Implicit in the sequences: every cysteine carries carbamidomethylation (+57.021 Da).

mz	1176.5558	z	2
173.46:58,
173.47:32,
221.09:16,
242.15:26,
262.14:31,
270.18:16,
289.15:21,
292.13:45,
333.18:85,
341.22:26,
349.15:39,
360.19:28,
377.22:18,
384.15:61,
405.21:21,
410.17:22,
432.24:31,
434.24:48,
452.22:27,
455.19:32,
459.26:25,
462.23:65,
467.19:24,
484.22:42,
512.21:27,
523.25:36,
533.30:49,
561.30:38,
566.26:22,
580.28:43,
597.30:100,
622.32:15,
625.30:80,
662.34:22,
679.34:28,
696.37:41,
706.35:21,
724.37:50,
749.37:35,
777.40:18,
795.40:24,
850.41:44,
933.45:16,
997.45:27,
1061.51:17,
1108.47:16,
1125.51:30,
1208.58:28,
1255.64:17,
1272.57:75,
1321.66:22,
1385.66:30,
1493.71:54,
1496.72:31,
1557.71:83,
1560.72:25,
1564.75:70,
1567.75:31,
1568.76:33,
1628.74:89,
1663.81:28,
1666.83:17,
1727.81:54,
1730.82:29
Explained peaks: [(262.14, "y2+"), (333.18, "y3+"), (432.24, "y4+"), (533.30, "y5+"), (662.34, "y6+"), (749.37, "y7+"), (850.41, "y8+"), (997.45, "y9+"), (1125.51, "y10+"), (1272.57, "y11+"), (1385.66, "y12+"), (1557.71, "y14+"), (1628.74, "y15+"), (1727.81, "y16+"), (221.09, "b2+"), (384.15, "b3+"), (455.19, "b4+"), (512.21, "b5+"), (625.30, "b6+"), (724.37, "b7+"), (795.40, "b8+"), (933.45, "y9-CH4SO+"), (1061.51, "y10-CH4SO+"), (1108.47, "y10-NH3+"), (1208.58, "y11-CH4SO+"), (1321.66, "y12-CH4SO+"), (1493.71, "y14-CH4SO+"), (1564.75, "y15-CH4SO+"), (1663.81, "y16-CH4SO+"), (706.35, "b7-H2O+"), (777.40, "b8-H2O+"), (484.22, "a5+"), (597.30, "a6+"), (696.37, "a7+"), (242.15, "AGL internal"), (270.18, "GLV internal"), (292.13, "GYA internal"), (341.22, "AGLV internal"), (349.15, "GYAG internal"), (405.21, "YAGL internal")]
Call: YGYAGLVAGDIFQM(+15.99)TSETVADK
Confidence in the match: 99%
Elemental formula: C104H158N24O36S | Theoretical neutral mass: 2351.0991 Da | Mass error: -0.9 ppm | Intensity explained: 69% | Precursor neutral mass: 2351.097 Da | Stretches of unproven order: Y1-G2, G9-D10, D21-K22

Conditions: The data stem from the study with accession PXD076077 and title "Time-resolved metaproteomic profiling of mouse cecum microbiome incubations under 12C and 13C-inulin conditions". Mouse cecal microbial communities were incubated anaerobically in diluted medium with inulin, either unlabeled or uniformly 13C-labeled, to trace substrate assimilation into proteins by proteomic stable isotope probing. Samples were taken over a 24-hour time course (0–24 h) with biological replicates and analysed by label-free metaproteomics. Enzymatic digestion was performed using trypsin. MS2 spectra: HCD, acquired on Orbitrap Fusion.